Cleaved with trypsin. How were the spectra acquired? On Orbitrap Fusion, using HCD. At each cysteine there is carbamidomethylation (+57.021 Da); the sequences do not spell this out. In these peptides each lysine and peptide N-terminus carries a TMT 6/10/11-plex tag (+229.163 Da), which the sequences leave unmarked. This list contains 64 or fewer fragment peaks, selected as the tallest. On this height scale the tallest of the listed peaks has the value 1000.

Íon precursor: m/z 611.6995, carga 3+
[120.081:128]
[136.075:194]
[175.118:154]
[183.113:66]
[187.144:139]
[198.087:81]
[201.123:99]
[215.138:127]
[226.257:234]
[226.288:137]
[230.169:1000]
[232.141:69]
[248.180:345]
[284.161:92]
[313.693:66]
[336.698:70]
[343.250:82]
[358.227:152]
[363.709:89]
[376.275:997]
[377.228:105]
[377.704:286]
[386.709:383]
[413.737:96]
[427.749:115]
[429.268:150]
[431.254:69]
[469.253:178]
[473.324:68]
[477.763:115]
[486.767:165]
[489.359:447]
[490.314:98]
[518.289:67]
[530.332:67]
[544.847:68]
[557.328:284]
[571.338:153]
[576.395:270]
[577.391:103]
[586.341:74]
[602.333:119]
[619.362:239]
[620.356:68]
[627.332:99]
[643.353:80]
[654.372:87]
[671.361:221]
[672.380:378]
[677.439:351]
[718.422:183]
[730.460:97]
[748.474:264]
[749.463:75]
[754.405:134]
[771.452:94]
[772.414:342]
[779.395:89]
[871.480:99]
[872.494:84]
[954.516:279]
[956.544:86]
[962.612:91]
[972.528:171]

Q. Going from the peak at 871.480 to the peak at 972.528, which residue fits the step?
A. The match is threonine (T): gap 101.048, residue mass 101.048.

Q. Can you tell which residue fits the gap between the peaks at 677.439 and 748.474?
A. The gap is 71.035, which matches alanine (A), residue mass 71.037.

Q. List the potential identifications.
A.
#1 QAQNTVTLATSIK (99%)

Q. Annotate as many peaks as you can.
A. 230.17 tag ion, 358.23 b1, 376.28 y1, 429.27 b2, 489.36 y2, 557.33 b3, 576.40 y3, 671.36 b4, 677.44 y4, 730.46 y5-H2O, 748.47 y5, 754.41 b5-H2O, 772.41 b5, 871.48 b6, 954.52 b7-H2O, 962.61 y7, 972.53 b7

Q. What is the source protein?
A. Citramalyl-CoA lyase, mitochondrial (CLYBL, Q8N0X4), residues 326 to 338.